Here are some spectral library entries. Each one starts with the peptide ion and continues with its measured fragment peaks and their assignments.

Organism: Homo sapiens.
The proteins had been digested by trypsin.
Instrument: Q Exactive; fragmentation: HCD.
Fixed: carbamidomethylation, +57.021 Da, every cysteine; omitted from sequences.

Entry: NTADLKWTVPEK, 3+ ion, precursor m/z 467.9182
[110.071,5]
[120.081,9]
[126.055,4]
[129.066,6]
[129.102,70] = y1-H2O
[130.065,15]
[130.086,16] = y1-NH3
[143.081,11]
[147.113,26] = y1
[159.092,16] = immonium W
[171.076,10]
[175.119,5]
[187.108,6] = y3(2+)
[187.144,9]
[188.103,13] = a2
[199.108,9] = internal PE-CO
[201.123,7] = internal TV
[209.056,9]
[216.098,9] = b2
[227.103,19] = internal PE
[233.165,4]
[240.134,5]
[242.186,7] = internal LK
[258.145,8] = y2-H2O
[276.155,9] = y2
[288.119,5] = internal TAD
[355.198,7] = y3-H2O
[373.208,100] = y3
[384.151,6] = b4-H2O
[444.253,7] = y7(2+)
[472.276,11] = y4
[500.794,5] = y8(2+)
[515.256,11]
[558.308,5] = y9(2+)
[573.323,15] = y5
[593.821,9] = y10(2+)
[759.402,31] = y6
[786.373,6]
[854.402,5]
[887.497,7] = y7
Confidence: almost certain, 99%

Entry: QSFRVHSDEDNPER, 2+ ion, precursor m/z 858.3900
[129.102,6]
[138.055,3]
[168.065,4]
[175.119,25] = y1
[204.087,3]
[303.874,5]
[384.186,5] = y3-NH3
[401.213,6] = y3
[498.227,5] = y4-NH3
[515.257,52] = y4
[519.268,2] = b4
[630.283,6] = y5
[712.435,6]
[730.445,23]
[759.326,22] = y6
[801.478,8]
[819.864,2]
[825.938,18]
[828.373,2]
[830.479,7]
[840.475,2]
[840.872,12]
[841.363,16]
[841.512,6]
[849.382,46] = prec-H2O(2+)
[849.877,100] = prec-NH3(2+)
[865.453,4]
[886.426,7]
[887.504,19]
[914.551,5]
[957.452,25] = b8
[961.383,6] = y8
[1098.443,8] = y9
[1183.512,7] = b10-H2O
[1184.499,7] = b10-NH3
[1197.509,6] = y10
[1201.520,41] = b10
[1251.649,2]
[1315.569,9] = b11
[1541.659,8] = b13
Confidence: almost certain, 99%

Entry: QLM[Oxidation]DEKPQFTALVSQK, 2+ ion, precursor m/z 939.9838
[129.102,31] = y1-H2O
[136.075,10]
[147.113,14] = y1
[158.092,7]
[214.155,11] = a2
[240.134,9]
[242.149,11] = b2
[257.160,7] = y2-H2O
[258.145,15] = y2-NH3
[263.070,8] = internal M[Oxidation]D
[275.170,9] = y2
[362.203,57] = y3
[372.158,21] = b3-NH3
[392.111,8] = internal M[Oxidation]DE
[461.271,20] = y4
[486.199,7] = b4-H2O
[487.184,21] = b4-NH3
[574.354,11] = y5
[615.243,10] = b5-H2O
[633.255,8] = b5
[645.391,9] = y6
[658.356,11] = internal PQFTAL
[743.334,7] = b6-H2O
[746.442,9] = y7
[757.419,9]
[819.412,13] = y14(2+)
[893.507,7] = y8
[898.978,27]
[899.474,51]
[907.455,10]
[907.981,26] = prec-CH4SO(2+)
[930.982,29] = prec-H2O(2+)
[931.473,68] = prec-NH3(2+)
[1046.480,7]
[1047.478,9]
[1101.601,7] = y10-NH3
[1118.618,100] = y10
[1246.719,16] = y11
[1375.762,9] = y12
[1490.780,8] = y13
Confidence: almost certain, 99%

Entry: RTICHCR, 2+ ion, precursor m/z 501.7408
[110.071,22] = immonium H
[112.087,7] = immonium R-NH3
[129.102,39]
[147.113,10]
[157.108,9] = y1-H2O
[175.119,55] = y1
[186.123,5]
[195.088,8]
[208.376,26]
[244.166,6]
[303.879,17]
[307.142,7]
[318.123,7] = y2-NH3
[356.226,5]
[364.163,5]
[414.682,6] = b6(2+)
[439.183,9]
[445.186,7]
[447.723,6]
[454.693,6]
[456.235,19]
[469.197,22]
[471.725,14]
[472.214,8]
[479.726,9]
[483.291,5]
[492.733,8] = prec-H2O(2+)
[492.772,6]
[493.226,100] = prec-NH3(2+)
[531.269,7] = b4
[640.337,6]
[668.327,18] = b5
[737.350,8]
[745.320,7] = y5
[800.370,6]
[828.358,9] = b6
[845.384,7]
[846.363,39] = y6
[899.439,6]
[943.424,11]
Confidence: almost certain, 98%